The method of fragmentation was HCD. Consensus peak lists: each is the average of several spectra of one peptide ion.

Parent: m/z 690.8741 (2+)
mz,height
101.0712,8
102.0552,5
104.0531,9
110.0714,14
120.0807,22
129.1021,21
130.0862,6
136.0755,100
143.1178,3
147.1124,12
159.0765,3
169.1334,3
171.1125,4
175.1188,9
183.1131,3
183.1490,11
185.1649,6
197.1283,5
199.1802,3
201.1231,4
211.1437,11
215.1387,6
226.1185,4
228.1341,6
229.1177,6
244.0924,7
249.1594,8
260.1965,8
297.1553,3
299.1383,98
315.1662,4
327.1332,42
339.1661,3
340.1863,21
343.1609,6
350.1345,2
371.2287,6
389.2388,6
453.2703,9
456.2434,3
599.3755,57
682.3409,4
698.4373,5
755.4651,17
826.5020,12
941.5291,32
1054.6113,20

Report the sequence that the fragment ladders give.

The precursor m/z of 690.8741 at charge 2+ translates to a neutral mass of 1379.734 Da.

Reading from the C-terminal end, the y series starts at water plus a proton (19.018):
y1 147.1124: +128.0946 = K
y2 260.1965: +113.0841 = L/I
y3 389.2388: +129.0423 = E
y5 599.3755: +210.1367 = perhaps L/I + P (order unknown)
y6 698.4373: +99.0618 = V
y7 755.4651: +57.0278 = G
y8 826.5020: +71.0369 = A
y9 941.5291: +115.0271 = possibly D
y10 1054.6113: +113.0822 = L/I
Beyond the last y ion, up to the whole peptide (MH+): 326.13 = possibly Y + Y

Together the steps give [326.13 Da]L[115.0271 Da]AGV[210.1367 Da]ELK, with each open stretch written as its mass. L = Leu or Ile.

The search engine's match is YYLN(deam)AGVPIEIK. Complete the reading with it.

The gap of 326.13 is YY, calculated 326.127.
The gap of 115.0271 is N(deam), calculated 115.027.
The gap of 210.1367 is PI, calculated 210.137.
Whole peptide: calculated 1379.734 Da, measured 1379.734.

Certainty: high, 99%
Peaks accounted for: 147.1124 -> y1 +K | 260.1965 -> y2 +I | 389.2388 -> y3 +E | 599.3755 -> y5 +PI | 698.4373 -> y6 +V | 755.4651 -> y7 +G | 826.5020 -> y8 +A | 941.5291 -> y9 +N(deam) | 1054.6113 -> y10 +L | 327.1332 -> b2 +YY | 129.1021 -> y1-H2O | 130.0862 -> y1-NH3 | 371.2287 -> y3-H2O | 299.1383 -> a2 | 169.1334 -> VP-CO internal | 183.1490 -> PI-CO internal | 197.1283 -> VP internal | 201.1231 -> LN(deam)-CO internal | 211.1437 -> PI internal | 228.1341 -> AGV internal | 229.1177 -> LN(deam) internal | 244.0924 -> N(deam)AG internal | 340.1863 -> PIE internal | 343.1609 -> N(deam)AGV internal | 453.2703 -> PIEI internal | 102.0552 -> imm. E | 136.0755 -> imm. Y